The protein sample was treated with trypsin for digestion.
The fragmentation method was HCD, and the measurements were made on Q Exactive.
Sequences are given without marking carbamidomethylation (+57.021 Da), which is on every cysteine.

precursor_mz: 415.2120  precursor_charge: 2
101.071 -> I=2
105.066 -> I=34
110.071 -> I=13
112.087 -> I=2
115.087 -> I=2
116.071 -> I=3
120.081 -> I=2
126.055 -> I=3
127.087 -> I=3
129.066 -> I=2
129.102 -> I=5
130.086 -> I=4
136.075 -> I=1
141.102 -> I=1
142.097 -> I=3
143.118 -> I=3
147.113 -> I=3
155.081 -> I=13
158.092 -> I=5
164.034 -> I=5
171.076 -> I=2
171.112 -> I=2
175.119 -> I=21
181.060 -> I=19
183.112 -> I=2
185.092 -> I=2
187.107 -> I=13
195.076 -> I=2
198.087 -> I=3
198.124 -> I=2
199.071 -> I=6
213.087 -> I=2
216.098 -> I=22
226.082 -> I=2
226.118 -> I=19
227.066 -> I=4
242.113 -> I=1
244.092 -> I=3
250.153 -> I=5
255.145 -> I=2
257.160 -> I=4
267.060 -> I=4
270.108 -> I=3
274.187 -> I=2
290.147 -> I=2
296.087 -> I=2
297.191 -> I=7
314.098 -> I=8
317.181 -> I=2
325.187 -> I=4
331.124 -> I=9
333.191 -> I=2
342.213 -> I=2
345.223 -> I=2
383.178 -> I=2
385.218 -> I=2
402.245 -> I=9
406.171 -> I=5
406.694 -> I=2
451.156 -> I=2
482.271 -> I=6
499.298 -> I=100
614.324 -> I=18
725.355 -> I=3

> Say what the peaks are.
499.298	y5
216.098	b2
175.119	y1
226.118	internal-PGA
614.324	y6
155.081	internal-PG
402.245	y4
331.124	b3
314.098	b3-NH3
482.271	y5-NH3
199.071	b2-NH3
158.092	y1-NH3
250.153	y5(2+)
257.160	y2-NH3
325.187	internal-PGAV
198.087	b2-H2O
127.087	internal-PG-CO
725.355	y7-NH3
244.092	internal-QD
270.108	internal-DPG
143.118	internal-AV-CO
274.187	y2
213.087	internal-DP
129.066	internal-GA
345.223	y3
112.087	R-NH3 immonium
101.071	Q immonium
385.218	y4-NH3
406.694	precursor-NH3(2+)
171.112	internal-AV
185.092	internal-DP-CO

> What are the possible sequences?
SQDPGAVR
Estimated confidence: 0.99
Could also be: none close

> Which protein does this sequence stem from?
Stress-induced-phosphoprotein 1 (bma-sti-1, A0A0J9Y4X1), residues 288 to 295.

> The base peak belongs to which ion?
At m/z 499.298 the ion is y5, which denotes the last 5 residues (PGAVR), charge 1+.

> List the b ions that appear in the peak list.
b2 and b3.

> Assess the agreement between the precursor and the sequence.
Theoretical m/z = 415.2118, thus error = +0.6 ppm.